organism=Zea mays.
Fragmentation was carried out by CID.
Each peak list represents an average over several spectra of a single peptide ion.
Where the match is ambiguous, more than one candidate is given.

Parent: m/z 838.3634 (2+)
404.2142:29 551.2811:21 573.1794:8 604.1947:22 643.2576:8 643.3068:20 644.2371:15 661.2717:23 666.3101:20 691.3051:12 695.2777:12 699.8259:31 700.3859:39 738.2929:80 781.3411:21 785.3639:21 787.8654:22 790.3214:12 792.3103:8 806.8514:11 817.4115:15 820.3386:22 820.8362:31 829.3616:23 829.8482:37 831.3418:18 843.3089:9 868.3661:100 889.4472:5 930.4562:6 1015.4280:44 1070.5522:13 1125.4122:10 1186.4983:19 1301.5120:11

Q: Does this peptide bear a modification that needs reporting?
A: Nope.

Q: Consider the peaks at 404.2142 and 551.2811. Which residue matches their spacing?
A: Delta = 147.0669; match: phenylalanine (F) (residue mass 147.0684).

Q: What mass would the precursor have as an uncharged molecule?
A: It comes to 1674.712 Da, via (m/z − 1.00728) × 2.

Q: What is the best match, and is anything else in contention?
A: SLSSDGNFSDDFAASR
How sure: high, 99%

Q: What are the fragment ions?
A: 868.3661 y8+, 738.2929 y14++, 1015.4280 y9+, 829.8482 parent-NH3++, 404.2142 y4+, 829.3616 parent-H2O++, 661.2717 b7+, 551.2811 y5+, 781.3411 y7+, 666.3101 y6+, 1186.4983 y11+, 644.2371 b7-NH3+, 790.3214 b8-H2O+, 1301.5120 y12+, 1125.4122 b11+, 643.2576 b7-H2O+

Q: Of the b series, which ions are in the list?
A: b7 and b11.

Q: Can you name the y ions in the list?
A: y4, y5, y6, y7, y8, y9, y11, y12 and y14.